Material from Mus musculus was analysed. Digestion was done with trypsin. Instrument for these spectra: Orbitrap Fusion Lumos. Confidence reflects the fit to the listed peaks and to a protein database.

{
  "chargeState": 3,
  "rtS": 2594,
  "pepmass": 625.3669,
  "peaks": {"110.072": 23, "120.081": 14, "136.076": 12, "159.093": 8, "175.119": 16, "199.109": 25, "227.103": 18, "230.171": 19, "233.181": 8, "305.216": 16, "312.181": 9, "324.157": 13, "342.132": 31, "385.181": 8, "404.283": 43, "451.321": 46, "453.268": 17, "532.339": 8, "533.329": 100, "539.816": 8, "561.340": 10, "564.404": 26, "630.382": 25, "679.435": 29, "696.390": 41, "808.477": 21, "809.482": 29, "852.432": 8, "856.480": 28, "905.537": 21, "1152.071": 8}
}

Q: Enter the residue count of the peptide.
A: 11 residues long.

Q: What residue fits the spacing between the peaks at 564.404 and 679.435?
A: It works out to 115.031, which fits aspartate (D) (residue mass 115.027).

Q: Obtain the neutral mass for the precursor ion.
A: 1873.079 Da, the result of (m/z minus 1.00728) times 3.

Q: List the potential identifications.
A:
1. [TMTpro]-VEPPELPEDLK[TMTpro] (0.99)

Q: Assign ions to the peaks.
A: [(533.329, "b2"), (451.321, "y1"), (404.283, "b1"), (342.132, "int. PED"), (679.435, "y3"), (856.480, "b5"), (564.404, "y2"), (630.382, "b3"), (199.109, "int. EP-CO"), (808.477, "y4"), (905.537, "y5"), (227.103, "int. EP"), (453.268, "y5++"), (305.216, "whole tag"), (324.157, "int. EPP")]

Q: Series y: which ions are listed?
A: y1, y2, y3, y4 and y5.

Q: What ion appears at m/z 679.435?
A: m/z 679.435 is identified as y3, representing the last 3 residues (DLK), charge 1+.

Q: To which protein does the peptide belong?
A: Protein THEM6 (Them6, Q80ZW2), residues 172 to 182.